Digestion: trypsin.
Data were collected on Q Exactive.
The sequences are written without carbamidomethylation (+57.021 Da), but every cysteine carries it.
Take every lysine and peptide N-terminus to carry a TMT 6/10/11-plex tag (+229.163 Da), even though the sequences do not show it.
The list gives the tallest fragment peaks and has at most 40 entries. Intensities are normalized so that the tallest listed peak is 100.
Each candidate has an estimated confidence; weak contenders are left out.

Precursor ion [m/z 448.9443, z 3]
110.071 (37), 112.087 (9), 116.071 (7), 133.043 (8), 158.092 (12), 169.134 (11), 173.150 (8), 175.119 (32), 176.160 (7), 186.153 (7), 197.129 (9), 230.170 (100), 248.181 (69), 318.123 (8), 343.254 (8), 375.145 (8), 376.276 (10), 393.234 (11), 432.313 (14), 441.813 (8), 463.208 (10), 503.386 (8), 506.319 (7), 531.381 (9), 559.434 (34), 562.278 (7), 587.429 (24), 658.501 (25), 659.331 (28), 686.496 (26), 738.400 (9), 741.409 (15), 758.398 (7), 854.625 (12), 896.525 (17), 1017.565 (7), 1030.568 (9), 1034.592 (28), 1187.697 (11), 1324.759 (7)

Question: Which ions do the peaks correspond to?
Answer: 175.12 -> y1 | 463.21 -> y4 | 562.28 -> y5 | 659.33 -> y6 | 758.40 -> y7 | 587.43 -> b1 | 686.50 -> b2 | 441.81 -> b4^2 | 158.09 -> y1-NH3 | 318.12 -> y2-NH3 | 375.15 -> y3-NH3 | 559.43 -> a1 | 658.50 -> a2 | 112.09 -> Imm-R-NH3 | 133.04 -> Imm-C(cam) | 230.17 -> tag ion

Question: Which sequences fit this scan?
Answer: KVPVAGCR 99%